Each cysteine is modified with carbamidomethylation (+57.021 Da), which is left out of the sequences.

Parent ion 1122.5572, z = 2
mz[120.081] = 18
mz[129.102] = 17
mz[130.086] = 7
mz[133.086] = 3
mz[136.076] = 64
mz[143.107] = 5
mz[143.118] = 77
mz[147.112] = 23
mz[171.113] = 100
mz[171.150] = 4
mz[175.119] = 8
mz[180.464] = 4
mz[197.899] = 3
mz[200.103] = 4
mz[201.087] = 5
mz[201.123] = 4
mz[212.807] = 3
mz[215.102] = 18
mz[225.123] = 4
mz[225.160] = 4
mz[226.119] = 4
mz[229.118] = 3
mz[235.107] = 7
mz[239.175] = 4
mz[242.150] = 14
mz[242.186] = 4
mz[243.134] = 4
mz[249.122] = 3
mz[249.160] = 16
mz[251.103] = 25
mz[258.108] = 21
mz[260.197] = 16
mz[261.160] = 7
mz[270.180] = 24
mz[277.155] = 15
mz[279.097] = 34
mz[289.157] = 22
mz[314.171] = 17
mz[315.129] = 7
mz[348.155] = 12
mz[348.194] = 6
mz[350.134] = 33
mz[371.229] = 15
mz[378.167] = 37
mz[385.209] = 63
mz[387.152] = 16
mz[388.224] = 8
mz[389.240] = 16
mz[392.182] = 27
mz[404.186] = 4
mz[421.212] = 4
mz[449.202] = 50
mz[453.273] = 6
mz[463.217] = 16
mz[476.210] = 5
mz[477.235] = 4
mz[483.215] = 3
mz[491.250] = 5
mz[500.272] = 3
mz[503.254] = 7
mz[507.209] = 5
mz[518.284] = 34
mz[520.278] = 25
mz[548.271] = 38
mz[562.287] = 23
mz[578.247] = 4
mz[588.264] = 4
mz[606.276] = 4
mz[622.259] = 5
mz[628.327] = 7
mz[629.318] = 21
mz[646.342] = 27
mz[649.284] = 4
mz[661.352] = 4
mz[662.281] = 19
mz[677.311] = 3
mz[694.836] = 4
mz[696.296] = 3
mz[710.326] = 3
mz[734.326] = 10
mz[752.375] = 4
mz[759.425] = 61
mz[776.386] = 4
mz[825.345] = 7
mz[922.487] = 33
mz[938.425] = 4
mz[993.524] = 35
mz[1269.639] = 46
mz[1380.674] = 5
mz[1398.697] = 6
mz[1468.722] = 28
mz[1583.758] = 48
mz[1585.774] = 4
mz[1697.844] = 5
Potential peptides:
- AVVDYIDAQFEAYLQEELK (prob. 99%)
Backbone bonds with an ion: 15 of 18
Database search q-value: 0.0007
Neutral mass: 2243.100 Da
Residues whose order the peaks leave open: A1-V2, A8-Q9, F10-E11
Explained peaks:
120.081,F immonium
129.102,y(1)-H2O
130.086,y(1)-NH3
136.076,Y immonium
143.118,a(2)
147.112,y(1)
171.113,b(2)
200.103,AQ internal
201.087,EA internal
201.123,ID-CO internal
215.102,VD internal
225.123,EL-H2O internal
229.118,ID internal
235.107,AY internal
242.150,LQ internal
242.186,a(3)
243.134,EL internal
249.160,YI-CO internal
251.103,DY-CO internal
258.108,QE internal
260.197,y(2)
270.180,b(3)
277.155,YI internal
279.097,DY internal
314.171,VVD internal
315.129,DAQ internal
348.155,FEA internal
348.194,AYL internal
371.229,y(3)-H2O
378.167,VDY internal
385.209,b(4)
387.152,QEE internal
389.240,y(3)
392.182,DYI internal
463.217,YIDA internal
476.210,AQFE internal
477.235,VVDY internal
491.250,VDYI internal
500.272,y(4)-H2O
507.209,DYID internal
518.284,y(4)
520.278,a(5)
548.271,b(5)
628.327,y(5)-H2O
629.318,y(5)-NH3
646.342,y(5)
661.352,b(6)
759.425,y(6)
776.386,b(7)
922.487,y(7)
993.524,y(8)
1269.639,y(10)
1380.674,y(11)-NH3
1468.722,y(12)
1583.758,y(13)

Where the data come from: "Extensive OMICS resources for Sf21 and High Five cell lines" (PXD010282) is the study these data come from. Species in the dataset: Spodoptera frugiperda and Trichoplusia ni. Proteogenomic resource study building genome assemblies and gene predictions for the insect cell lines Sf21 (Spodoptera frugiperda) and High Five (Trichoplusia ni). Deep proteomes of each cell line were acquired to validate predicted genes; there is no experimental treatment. The sample: strain: Sf21; material: cells; extract: tryptic peptides, high pH reversed-phase prefractionated; method: MaxQuant Andromeda peak list, HCD FTMS. The peptides come from proteins digested with trypsin. The software merged each recognised isotope cluster into one peak at charge 1.